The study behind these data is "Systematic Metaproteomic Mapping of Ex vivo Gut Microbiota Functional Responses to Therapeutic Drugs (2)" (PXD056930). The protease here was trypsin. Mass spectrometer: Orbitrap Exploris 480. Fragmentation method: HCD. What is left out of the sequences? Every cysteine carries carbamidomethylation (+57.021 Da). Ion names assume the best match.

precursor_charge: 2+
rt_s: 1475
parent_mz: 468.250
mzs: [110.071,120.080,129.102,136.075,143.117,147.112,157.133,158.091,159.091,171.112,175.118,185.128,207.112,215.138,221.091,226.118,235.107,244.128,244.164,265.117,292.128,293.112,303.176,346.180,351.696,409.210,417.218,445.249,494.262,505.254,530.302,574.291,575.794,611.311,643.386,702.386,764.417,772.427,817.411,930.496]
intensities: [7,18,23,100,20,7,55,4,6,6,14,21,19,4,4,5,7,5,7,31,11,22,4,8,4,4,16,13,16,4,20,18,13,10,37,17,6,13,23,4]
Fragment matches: immonium Y (136.075), y6+ (643.386), a2+ (265.117), b2+ (293.112), y5+ (530.302), y4+ (417.218), y1+ (175.118), y7+ (772.427), y1-NH3+ (158.091), y3+ (303.176)
Leading candidate: YELLNAGR (confident)
Modified residues: none | Calculated monoisotopic mass: 934.4872 Da | Share of listed intensity explained: 42% | Cleavages seen: 6 of 7 | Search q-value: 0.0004 | Observed mass: 934.485 Da | Residues the ladder does not order: A6-G7